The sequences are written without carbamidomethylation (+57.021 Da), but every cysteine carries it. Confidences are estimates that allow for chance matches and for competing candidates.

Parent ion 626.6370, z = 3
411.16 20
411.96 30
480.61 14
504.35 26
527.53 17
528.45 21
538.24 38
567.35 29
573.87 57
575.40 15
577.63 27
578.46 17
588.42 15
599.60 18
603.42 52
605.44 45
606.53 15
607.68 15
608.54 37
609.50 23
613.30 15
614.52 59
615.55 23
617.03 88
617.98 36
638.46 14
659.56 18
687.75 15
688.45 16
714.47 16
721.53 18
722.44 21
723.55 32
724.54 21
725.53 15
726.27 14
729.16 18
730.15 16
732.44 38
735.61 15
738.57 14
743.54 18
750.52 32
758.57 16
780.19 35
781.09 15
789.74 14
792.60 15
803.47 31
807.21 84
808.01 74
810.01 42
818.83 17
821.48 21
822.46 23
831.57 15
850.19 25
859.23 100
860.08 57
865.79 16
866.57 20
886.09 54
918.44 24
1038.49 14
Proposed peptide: IKWMESNADAEVEDLK - 0.99
Modified residues: none; Molecular formula: C81H128N20O29S; Theoretical neutral mass: 1876.8877 Da; Error: +0.8 ppm; Matched intensity: 21%; Measured neutral mass: 1876.889 Da; Order not shown by the fragments: I1-K2, W3-A8, E13-D14
Marked peaks: y4 (504.35), y5 (603.42), y6 (732.44), y7 (803.47), y8 (918.44), y14^2+ (818.83), b9^2+ (538.24), b10^2+ (573.87), b11^2+ (638.46), b14^2+ (810.01), b15^2+ (866.57), b13-18^2+ (743.54)

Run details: The sample analysed here came from Magallana gigas. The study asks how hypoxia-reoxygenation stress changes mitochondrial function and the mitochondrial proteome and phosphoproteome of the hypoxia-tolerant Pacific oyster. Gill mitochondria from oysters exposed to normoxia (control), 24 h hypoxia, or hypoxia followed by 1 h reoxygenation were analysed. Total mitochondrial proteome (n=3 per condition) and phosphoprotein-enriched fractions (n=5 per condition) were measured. Sample details: material: gill mitochondria; extract: phosphoprotein-enriched mitochondrial proteins. Proteins were digested with trypsin. Low-resolution MS/MS; allow 0.5 m/z on fragment masses.